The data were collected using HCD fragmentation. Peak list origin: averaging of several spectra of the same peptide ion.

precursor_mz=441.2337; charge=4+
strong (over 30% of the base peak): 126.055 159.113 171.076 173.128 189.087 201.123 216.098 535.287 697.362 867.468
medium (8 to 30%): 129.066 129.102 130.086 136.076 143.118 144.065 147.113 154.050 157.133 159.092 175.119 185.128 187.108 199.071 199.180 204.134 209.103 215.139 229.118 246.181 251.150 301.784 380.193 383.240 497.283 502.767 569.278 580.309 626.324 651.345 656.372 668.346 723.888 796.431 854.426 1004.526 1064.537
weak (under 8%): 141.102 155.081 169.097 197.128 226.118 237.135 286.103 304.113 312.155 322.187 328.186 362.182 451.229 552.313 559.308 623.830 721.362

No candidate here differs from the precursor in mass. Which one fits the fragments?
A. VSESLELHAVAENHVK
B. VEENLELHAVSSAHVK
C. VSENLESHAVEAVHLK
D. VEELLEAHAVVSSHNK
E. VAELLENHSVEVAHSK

Answer: A (VSESLELHAVAENHVK). Tally of matched b and y ions: 14 for A, 4 for B, 3 for C, 2 for D and 2 for E.

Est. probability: 0.99
Peak identities:
867.468 y8
159.113 a2
697.362 y6
147.113 y1
796.431 y7
129.102 y1-H2O
187.108 b2
130.086 y1-NH3
1004.526 y9
502.767 y9 2+
246.181 y2
723.888 y13 2+
497.283 y4
380.193 internal ELH
626.324 y5
383.240 y3
322.187 internal LHA
559.308 y10 2+
362.182 internal ELH-H2O
286.103 internal SES-H2O
451.229 internal ELHA
304.113 internal SES
623.830 y11 2+
169.097 b2-H2O